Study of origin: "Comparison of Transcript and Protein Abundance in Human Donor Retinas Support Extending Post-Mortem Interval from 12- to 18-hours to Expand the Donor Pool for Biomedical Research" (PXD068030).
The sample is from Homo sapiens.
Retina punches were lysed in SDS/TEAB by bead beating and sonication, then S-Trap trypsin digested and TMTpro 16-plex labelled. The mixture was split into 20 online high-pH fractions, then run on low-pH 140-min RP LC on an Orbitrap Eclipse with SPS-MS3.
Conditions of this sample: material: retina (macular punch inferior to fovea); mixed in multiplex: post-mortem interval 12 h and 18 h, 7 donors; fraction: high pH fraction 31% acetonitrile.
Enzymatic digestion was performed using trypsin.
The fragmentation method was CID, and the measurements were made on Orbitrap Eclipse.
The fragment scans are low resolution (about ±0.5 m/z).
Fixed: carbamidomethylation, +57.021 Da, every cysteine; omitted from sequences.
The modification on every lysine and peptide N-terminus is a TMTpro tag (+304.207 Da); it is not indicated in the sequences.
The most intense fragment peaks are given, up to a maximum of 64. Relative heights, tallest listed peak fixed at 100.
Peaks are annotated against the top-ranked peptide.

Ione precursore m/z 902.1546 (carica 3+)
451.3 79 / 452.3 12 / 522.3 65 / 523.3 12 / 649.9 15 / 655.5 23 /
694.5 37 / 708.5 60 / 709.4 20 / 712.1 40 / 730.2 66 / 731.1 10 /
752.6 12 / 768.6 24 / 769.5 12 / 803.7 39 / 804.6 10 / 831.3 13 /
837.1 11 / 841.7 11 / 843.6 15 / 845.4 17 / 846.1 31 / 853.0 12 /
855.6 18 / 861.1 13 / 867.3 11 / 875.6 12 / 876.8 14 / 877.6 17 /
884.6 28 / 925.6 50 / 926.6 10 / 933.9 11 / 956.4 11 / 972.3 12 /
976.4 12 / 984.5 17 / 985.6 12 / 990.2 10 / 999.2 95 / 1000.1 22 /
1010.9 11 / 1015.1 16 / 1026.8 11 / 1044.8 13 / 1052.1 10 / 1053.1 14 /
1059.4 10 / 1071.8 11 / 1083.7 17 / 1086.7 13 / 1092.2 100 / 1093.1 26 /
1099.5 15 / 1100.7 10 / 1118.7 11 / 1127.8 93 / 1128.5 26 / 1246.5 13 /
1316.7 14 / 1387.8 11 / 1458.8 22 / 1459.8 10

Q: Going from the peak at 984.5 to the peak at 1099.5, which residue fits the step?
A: Subtraction gives 115.0, which matches the residue mass of aspartate (D) (115.0).

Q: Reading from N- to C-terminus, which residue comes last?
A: Lysine [K].

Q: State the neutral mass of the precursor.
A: That works out to 2703.442 Da: (m/z − 1.00728) × 3.

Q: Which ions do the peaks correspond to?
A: 451.3 (y1), 522.3 (y2), 708.5 (y3), 855.6 (y4), 984.5 (y5), 1099.5 (y6), 1246.5 (y7), 1052.1 (y15(2+)), 843.6 (b5), 1086.7 (b7), 1316.7 (b9), 1387.8 (b10), 694.5 (b10(2+)), 1458.8 (b11), 730.2 (b11(2+)), 803.7 (b12(2+)), 861.1 (b13(2+)), 925.6 (b14(2+)), 999.2 (b15(2+)), 1092.2 (b16(2+)), 1127.8 (b17(2+)), 649.9 (b9-H2O(2+)), 990.2 (b15-H2O(2+)), 1118.7 (b17-H2O(2+)), 452.3 (y1+i), 523.3 (y2+i), 709.4 (y3+i), 985.6 (y5+i), 1459.8 (b11+i)

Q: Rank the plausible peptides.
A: LLAQLNETEAAFDEFWAK
P(correct): 0.99

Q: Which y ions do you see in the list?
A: y1, y2, y3, y4, y5, y6, y7 and y15.

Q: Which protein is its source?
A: Guanine nucleotide exchange factor DBS (MCF2L, O15068), residues 325 to 342.

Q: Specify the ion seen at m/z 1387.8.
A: That peak, m/z 1387.8, is b10: the first 10 residues (LLAQLNETEA), charge 1+.